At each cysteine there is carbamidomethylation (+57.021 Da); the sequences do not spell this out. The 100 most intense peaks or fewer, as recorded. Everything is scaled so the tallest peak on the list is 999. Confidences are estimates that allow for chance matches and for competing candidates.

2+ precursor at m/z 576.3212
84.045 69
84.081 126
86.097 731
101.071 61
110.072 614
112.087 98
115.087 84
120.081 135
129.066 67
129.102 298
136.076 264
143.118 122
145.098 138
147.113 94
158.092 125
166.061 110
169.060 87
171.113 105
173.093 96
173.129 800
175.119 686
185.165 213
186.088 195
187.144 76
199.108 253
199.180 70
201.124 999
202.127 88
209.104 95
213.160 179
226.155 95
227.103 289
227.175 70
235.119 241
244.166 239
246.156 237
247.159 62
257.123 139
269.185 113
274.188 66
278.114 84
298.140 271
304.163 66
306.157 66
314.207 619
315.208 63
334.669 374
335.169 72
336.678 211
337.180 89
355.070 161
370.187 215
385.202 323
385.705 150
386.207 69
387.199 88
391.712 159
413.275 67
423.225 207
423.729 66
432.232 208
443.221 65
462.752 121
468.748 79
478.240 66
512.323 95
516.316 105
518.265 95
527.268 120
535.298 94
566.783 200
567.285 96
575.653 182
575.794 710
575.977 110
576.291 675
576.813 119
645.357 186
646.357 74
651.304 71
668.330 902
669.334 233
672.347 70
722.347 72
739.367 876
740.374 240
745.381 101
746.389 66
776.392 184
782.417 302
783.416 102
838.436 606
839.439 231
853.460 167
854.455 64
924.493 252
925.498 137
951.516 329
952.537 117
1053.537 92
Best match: SLLVAPQHMR (99%)
Mods: none
Mass error: -0.2 ppm
Backbone bonds with an ion: 7 of 9
Protein match: Polyphosphate kinase (ppk, Q0RDL0)
Residues: 543-552
Protein's organism: Frankia alni
Precursor neutral mass: 1150.628 Da
Order not fixed by the main ion series: S1-L2, P6-Q7
Assigned peaks:
- 201.124: b2
- 668.330: y5
- 739.367: y6
- 173.129: a2
- 86.097: Imm-L/I
- 175.119: y1
- 314.207: b3
- 110.072: Imm-H
- 838.436: y7
- 334.669: y5^2
- 951.516: y8
- 740.374: y6+i
- 669.334: y5+i
- 839.439: y7+i
- 370.187: y6^2
- 185.165: LV-CO internal
- 213.160: LV internal
- 158.092: y1-NH3
- 143.118: VA-CO internal
- 171.113: VA internal
- 112.087: Imm-R-NH3
- 202.127: b2+i
- 335.169: y5^2+i
- 722.347: y6-NH3
- 651.304: y5-NH3
- 199.180: LL-CO internal
- 227.175: LL internal
- 84.045: Imm-Q-NH3
- 413.275: b4
- 306.157: y2
- 443.221: y3
- 315.208: b3+i
- 101.071: Imm-Q

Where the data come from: Material from Frankia alni ACN14a was analysed. The digestion used trypsin. Acquisition was done on Q Exactive.